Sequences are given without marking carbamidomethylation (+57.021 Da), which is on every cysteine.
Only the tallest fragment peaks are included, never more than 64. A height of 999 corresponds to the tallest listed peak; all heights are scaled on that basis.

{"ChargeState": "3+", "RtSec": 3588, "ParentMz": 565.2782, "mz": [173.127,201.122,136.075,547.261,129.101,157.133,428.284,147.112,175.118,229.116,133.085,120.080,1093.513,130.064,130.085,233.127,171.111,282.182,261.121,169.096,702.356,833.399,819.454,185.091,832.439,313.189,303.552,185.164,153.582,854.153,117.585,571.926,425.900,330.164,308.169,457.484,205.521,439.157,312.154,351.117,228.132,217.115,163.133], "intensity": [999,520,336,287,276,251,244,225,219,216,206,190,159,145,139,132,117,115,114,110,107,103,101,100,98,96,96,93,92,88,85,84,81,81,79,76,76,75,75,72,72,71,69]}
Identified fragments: 147.112 y1 +K; 702.356 y6; 833.399 y7 +M; 1093.513 y9 +PY; 547.261 y9++; 201.122 b2 +SI; 129.101 y1-H2O; 130.085 y1-NH3; 282.182 b3-H2O; 173.127 a2; 169.096 int AP; 229.116 int VE; 233.127 int PY-CO; 261.121 int PY; 312.154 int VET-H2O; 330.164 int VET; 120.080 imm(F); 136.075 imm(Y)
Assignment: SIVETAPYMHDGVFK
Confidence: 90%
Modifications: none
Chemical formula: C77H116N18O23S
Error: -3.2 ppm
Intensity explained: 60%
Backbone bonds with an ion: 5 of 14
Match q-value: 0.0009
Protein: Methylamine utilization protein MauG (ccA1, A0A0K2G8U7)
Protein positions: 260-274
Organism: Nitrospira moscoviensis
Observed mass: 1692.813 Da

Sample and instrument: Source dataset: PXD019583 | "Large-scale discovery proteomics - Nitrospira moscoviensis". Species of origin: Nitrospira moscoviensis. Sample details: run type: fraction series; strain: M-1; genome: NZ_CP011801.1; material: cells; medium: NOB mineral salts medium with nitrite; setting: membrane bioreactor, steady state; extract: soluble protein fraction, high pH reversed-phase fractionated; fraction: high pH fraction 5. Enzyme used for proteolysis: trypsin. Instrument | Q Exactive.